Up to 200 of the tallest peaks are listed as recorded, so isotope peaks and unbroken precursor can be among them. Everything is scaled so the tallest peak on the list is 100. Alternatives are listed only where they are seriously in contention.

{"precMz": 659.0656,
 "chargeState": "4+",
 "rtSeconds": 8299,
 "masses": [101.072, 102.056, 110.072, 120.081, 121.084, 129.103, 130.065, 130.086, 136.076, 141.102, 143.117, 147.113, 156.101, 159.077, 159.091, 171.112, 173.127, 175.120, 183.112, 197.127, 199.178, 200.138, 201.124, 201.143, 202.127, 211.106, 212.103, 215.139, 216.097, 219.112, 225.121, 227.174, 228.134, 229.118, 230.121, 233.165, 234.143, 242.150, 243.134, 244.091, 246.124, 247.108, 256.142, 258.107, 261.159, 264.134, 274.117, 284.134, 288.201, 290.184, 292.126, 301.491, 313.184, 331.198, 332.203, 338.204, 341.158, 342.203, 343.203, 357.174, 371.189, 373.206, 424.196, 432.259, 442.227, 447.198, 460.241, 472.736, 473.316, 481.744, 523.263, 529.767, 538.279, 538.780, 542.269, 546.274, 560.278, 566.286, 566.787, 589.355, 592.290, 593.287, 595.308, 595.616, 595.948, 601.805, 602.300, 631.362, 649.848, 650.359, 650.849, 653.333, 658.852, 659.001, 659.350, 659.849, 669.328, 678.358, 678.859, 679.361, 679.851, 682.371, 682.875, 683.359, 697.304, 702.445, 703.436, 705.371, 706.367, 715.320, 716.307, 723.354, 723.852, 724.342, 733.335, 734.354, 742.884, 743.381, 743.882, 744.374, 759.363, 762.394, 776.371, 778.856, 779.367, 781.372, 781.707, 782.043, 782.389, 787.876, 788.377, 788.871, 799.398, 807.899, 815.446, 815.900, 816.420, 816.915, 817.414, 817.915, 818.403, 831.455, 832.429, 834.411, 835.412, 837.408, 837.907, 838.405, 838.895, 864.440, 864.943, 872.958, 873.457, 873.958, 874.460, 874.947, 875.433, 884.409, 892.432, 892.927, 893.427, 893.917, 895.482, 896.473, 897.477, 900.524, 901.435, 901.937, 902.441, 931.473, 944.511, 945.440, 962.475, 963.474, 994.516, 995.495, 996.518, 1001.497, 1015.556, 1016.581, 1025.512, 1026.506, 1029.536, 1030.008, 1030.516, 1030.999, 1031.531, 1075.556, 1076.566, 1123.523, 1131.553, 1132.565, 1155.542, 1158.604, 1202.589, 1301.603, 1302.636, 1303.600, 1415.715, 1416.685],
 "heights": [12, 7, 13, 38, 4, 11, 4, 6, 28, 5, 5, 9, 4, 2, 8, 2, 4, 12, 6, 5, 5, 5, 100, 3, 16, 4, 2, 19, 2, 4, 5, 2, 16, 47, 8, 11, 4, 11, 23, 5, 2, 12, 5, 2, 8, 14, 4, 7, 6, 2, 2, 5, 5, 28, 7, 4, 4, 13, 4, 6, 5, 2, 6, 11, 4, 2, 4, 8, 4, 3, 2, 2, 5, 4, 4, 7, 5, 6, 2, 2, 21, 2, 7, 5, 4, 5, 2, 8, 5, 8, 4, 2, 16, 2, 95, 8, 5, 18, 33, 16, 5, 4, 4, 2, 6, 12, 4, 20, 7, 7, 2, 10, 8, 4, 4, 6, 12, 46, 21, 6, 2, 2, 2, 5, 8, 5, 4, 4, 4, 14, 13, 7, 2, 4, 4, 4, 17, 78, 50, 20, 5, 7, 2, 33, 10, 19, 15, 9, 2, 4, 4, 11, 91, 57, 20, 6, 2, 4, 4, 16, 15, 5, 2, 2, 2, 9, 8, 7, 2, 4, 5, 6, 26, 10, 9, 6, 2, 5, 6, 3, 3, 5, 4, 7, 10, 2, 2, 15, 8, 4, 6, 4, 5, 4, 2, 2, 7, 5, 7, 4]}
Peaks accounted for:
- y1 +R, 175.120
- y2 +L, 288.201
- y3 +K(+57.02), 473.316
- y7, 994.516
- y8 +H, 1131.553
- y8(2+), 566.286
- y9 +A, 1202.589
- y9(2+), 601.805
- y11(2+) +NE, 723.354
- y12(2+) +E, 787.876
- y13(2+) +V, 837.408
- y14(2+) +Q, 901.435
- y16(2+) +TV, 1001.497
- y17(2+) +G, 1030.008
- y19(3+) +PW, 781.372
- b2 +QY, 292.126
- b6, 733.335
- b11, 1302.636
- y5-NH3, 702.445
- y12-H2O(2+), 778.856
- y12-NH3(2+), 779.367
- y14-H2O(2+), 892.432
- y14-NH3(2+), 892.927
- b2-H2O, 274.117
- b6-H2O, 715.320
- b6-NH3, 716.307
- a1, 101.072
- a2, 264.134
- internal FVK(+57.02), 432.259
- imm E, 102.056
- imm H, 110.072
- imm F, 120.081
- imm Y, 136.076
- imm W, 159.091
- imm F M+1, 121.084
- y8(2+) M+1, 566.787
- y11(2+) M+1, 723.852
- y19(3+) M+1, 781.707
- y19(3+) M+2, 782.043
- y12(2+) M+1, 788.377
- y12(2+) M+2, 788.871
- y13(2+) M+1, 837.907
- y13(2+) M+2, 838.405
- y14-NH3(2+) M+1, 893.427
- y14(2+) M+1, 901.937
- y14(2+) M+2, 902.441
- y17(2+) M+1, 1030.516
- y8 M+1, 1132.565
Peptide: QYPWGTVQVENEAHC(+57.02)DFVK(+57.02)LR (35%)

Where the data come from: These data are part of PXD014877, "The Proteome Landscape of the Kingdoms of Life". Enzyme used for proteolysis: trypsin. Fragment spectra were generated by HCD and measured on Q Exactive.